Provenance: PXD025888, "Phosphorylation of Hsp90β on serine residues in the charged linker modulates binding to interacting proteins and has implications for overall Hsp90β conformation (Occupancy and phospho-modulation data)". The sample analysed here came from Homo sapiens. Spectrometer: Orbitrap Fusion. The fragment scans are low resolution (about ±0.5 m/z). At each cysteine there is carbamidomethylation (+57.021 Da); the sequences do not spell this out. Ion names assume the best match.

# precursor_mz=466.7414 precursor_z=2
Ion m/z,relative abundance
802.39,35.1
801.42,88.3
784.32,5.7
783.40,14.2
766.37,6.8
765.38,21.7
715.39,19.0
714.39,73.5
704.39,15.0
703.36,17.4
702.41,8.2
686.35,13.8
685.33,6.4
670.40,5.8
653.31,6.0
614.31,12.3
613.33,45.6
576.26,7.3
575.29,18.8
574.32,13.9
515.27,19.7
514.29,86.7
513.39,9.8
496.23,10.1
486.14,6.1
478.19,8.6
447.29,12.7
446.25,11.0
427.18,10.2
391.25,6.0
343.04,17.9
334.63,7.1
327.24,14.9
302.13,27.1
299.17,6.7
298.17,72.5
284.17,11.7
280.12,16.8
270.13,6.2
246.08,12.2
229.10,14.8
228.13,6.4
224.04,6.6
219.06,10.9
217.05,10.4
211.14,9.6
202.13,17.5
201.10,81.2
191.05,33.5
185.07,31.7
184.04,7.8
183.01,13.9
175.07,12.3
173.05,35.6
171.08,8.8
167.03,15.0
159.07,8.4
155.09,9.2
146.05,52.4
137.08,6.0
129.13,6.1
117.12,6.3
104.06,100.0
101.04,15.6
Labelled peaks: 185.07: y1; 298.17: y2; 427.18: y3; 514.29: y4; 613.33: y5; 714.39: y6; 801.42: y7; 219.06: b2; 167.03: y1-18; 280.12: y2-18; 496.23: y4-18; 783.40: y7-18; 201.10: b2-18; 302.13: b3-18; 191.05: a2; 391.25: a4; 478.19: a5; 515.27: y4 13C; 614.31: y5 13C; 715.39: y6 13C; 802.39: y7 13C
Top hit: MSTVSELR[+10.0083]
Estimated confidence: 99%
Modifications: a heavy SILAC label on R8; Elemental formula: C31[13C]6H67N7[15N]4O14S; Calculated monoisotopic mass: 931.4672 Da; Precursor mass error: +1.1 ppm; Intensity explained: 54%; Bonds covered: 7 of 7; Source protein: Kinesin-like protein KIF2C (KIF2C, Q99661)